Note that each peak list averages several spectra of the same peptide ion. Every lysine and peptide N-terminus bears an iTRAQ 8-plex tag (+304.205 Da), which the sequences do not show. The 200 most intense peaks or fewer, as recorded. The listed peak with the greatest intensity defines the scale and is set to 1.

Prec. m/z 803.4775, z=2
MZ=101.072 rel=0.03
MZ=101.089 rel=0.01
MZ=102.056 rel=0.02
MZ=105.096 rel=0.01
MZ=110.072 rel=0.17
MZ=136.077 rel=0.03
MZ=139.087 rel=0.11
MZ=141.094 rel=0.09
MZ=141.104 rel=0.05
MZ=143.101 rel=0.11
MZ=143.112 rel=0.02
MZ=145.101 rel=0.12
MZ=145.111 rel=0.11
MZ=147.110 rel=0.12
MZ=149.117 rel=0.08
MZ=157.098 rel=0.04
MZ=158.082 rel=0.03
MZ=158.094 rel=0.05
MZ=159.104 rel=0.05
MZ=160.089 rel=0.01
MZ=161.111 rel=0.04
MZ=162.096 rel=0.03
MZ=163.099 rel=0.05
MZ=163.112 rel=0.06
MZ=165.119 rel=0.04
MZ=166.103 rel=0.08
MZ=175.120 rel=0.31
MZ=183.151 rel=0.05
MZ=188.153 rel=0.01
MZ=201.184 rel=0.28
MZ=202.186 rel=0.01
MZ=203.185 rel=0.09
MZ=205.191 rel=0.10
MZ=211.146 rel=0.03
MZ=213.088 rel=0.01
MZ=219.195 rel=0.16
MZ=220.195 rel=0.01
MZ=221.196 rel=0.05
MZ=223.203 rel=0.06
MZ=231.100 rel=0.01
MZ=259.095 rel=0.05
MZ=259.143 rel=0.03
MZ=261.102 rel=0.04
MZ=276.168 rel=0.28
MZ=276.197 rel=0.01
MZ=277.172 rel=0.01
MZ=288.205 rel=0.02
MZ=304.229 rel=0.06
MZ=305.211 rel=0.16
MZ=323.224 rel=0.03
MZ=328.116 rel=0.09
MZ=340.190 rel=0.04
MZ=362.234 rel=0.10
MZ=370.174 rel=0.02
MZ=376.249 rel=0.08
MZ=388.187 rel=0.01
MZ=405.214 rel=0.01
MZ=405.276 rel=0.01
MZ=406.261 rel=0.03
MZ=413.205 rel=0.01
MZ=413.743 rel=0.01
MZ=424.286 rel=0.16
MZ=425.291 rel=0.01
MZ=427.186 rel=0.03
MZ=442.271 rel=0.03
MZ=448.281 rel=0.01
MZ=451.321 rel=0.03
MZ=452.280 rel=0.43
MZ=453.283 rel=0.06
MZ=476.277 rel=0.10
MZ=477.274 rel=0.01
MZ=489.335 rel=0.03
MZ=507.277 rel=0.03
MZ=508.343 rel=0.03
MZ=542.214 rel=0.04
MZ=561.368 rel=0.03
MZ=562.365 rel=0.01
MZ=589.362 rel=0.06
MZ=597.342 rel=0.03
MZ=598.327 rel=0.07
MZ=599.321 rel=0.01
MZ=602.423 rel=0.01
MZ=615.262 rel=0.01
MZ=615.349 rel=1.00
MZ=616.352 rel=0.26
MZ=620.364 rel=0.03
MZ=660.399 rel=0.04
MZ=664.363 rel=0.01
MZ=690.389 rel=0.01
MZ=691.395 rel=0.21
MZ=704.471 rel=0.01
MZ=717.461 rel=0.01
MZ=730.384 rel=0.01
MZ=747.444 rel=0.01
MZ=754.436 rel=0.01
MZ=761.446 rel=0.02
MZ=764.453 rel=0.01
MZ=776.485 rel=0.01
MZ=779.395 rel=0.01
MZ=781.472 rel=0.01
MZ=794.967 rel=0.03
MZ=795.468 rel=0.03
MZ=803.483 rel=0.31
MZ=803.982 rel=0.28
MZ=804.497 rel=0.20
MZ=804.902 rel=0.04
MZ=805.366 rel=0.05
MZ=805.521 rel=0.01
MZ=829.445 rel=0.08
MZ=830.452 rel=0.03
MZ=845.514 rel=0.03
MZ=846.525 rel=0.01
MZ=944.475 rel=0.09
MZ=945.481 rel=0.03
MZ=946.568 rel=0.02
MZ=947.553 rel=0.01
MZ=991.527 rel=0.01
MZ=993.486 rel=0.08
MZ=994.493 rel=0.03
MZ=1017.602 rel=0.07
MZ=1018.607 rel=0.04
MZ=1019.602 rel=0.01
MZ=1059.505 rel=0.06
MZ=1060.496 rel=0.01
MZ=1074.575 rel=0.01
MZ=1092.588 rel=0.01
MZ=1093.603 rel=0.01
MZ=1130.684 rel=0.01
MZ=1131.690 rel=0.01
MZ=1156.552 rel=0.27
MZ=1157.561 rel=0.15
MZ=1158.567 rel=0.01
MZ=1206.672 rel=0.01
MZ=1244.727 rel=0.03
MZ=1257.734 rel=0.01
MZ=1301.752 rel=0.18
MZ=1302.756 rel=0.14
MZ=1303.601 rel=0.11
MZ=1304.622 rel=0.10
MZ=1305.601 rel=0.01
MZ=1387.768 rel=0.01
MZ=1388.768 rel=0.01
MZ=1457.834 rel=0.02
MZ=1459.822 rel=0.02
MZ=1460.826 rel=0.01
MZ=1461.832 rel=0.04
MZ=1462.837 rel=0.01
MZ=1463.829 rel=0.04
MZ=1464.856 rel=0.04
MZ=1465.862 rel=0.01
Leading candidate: GNIATTETLLIR (fairly confident)
Chemical formula: C63[13C]7H124N19[15N]O22
Theoretical neutral mass: 1604.9404 Da
Intensity explained: 25%
Backbone bonds with an ion: 9 of 11
Source protein: Fructose-1,6-bisphosphatase 1 class 2 (glpX, P0A9C9)
Organism: Escherichia coli
Residues the ladder does not order: T6-E7
Explained peaks: 102.056 is Imm-E, 158.094 is y1-NH3, 175.120 is y1, 288.205 is y2, 305.211 is intact tag, 362.234 is b1, 448.281 is a2, 476.277 is b2, 477.274 is b2 M+1, 561.368 is a3, 562.365 is a3 M+1, 589.362 is b3, 660.399 is b4, 761.446 is b5, 794.967 is precursor-NH3 2+, 795.468 is precursor-NH3 2+ M+1, 803.483 is precursor 2+, 803.982 is precursor 2+ M+1, 804.497 is precursor 2+ M+2, 845.514 is y7, 846.525 is y7 M+1, 946.568 is y8, 991.527 is b7, 1017.602 is y9, 1018.607 is y9 M+1, 1019.602 is y9 M+2, 1074.575 is b8-H2O, 1092.588 is b8, 1093.603 is b8 M+1, 1130.684 is y10, 1131.690 is y10 M+1, 1244.727 is y11, 1301.752 is b10-NH3, 1302.756 is b10-NH3 M+1

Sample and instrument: Sample from Escherichia coli. Peptide fragmentation: HCD.